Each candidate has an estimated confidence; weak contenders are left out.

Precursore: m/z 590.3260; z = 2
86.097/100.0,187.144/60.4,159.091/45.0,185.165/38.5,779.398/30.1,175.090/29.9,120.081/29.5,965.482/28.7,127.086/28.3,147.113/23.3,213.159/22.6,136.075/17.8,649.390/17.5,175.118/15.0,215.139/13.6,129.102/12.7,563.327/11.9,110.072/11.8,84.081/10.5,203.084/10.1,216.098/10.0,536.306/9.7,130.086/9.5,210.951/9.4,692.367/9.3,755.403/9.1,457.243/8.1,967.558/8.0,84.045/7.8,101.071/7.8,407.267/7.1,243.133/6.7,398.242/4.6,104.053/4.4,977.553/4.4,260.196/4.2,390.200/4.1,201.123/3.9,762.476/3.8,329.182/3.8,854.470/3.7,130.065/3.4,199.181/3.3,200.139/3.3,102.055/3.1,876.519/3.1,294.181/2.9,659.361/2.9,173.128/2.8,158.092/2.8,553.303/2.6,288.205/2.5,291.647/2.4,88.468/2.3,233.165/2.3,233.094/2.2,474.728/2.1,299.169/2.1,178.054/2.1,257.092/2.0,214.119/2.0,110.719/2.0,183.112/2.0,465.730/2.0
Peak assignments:
imm. E-H2O 84.05
imm. K-NH3 84.08
imm. L/I 86.10
imm. E 102.06
imm. M 104.05
imm. F 120.08
y1-H2O 129.10
y1-NH3 130.09
y1 147.11
a2 175.09
b2 203.08
y2 260.20
int TNI 329.18
int IEF 390.20
y3 407.27
y4 536.31
y5 649.39
y6 762.48
y7 876.52
y8 977.55
ID: AMTNIIEFIK
Conf.: 99%
Formula: C54H90N12O15S
Monoisotopic mass: 1178.6369 Da
Precursor error: +0.4 ppm
Matched intensity: 40%
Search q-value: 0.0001
Measured neutral mass: 1178.637 Da
Stretches of unproven order: A1-M2

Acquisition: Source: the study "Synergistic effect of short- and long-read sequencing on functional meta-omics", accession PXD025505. The study compares short-read, long-read and hybrid metagenomic assemblies for gene and protein prediction. For one human fecal sample from a healthy volunteer, metatranscriptomic and metaproteomic data were used to check the metagenome-based protein predictions. The single metaproteomic run is searched against the predicted protein databases. Sample details: organism: human gut metagenome; material: feces; clinical group: healthy; extract: protein fraction from sequential DNA/RNA/protein extraction, in-gel tryptic digest. The protein sample was treated with trypsin for digestion. Acquisition was done on Q Exactive HF.